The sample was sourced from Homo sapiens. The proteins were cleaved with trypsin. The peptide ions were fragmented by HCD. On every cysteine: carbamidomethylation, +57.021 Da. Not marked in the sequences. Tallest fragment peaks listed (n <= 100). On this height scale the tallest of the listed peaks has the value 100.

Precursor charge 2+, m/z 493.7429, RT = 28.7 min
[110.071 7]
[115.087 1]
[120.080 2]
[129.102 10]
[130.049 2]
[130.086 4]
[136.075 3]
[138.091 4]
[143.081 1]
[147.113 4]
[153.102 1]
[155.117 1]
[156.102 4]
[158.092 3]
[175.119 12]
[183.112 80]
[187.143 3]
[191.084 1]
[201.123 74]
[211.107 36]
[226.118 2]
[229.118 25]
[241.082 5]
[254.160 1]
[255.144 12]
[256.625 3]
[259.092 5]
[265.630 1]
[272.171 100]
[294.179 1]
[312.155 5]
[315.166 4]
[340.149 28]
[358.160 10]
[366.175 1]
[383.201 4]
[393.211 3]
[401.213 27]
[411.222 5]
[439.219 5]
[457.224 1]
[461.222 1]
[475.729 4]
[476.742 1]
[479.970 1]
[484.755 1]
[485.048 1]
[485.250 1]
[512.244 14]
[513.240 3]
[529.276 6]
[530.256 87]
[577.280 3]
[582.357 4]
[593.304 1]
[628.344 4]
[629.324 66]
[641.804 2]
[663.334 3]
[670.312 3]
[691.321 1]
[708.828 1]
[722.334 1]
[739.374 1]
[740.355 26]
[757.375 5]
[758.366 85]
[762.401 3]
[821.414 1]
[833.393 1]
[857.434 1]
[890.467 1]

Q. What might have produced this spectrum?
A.
#1 EVEVQ[+0.9840]EPR [high]

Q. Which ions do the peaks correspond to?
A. 272.171 (y2); 530.256 (y4); 758.366 (y6); 201.123 (a2); 629.324 (y5); 211.107 (b2-18); 340.149 (b3-18); 401.213 (y3); 740.355 (y6-18); 229.118 (b2); 512.244 (y4-18); 175.119 (y1); 255.144 (y2-17); 358.160 (b3); 259.092 (int. Q[+0.9840]E); 439.219 (b4-18); 241.082 (int. Q[+0.9840]E-18); 315.166 (y5(2+)); 383.201 (y3-18); 256.625 (y4-18(2+)); 158.092 (y1-17); 857.434 (y7); 265.630 (y4(2+)); 254.160 (y2-18); 457.224 (b4)

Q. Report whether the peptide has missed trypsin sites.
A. None.

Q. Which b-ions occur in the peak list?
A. b2, b3 and b4.

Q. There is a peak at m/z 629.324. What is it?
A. m/z 629.324 is y5: the last 5 residues (VQEPR), charge 1+.

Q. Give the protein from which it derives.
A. Putative nucleotidyltransferase MAB21L1 (MAB21L1, Q13394), residues 44 to 51 (shared; other genes: 1).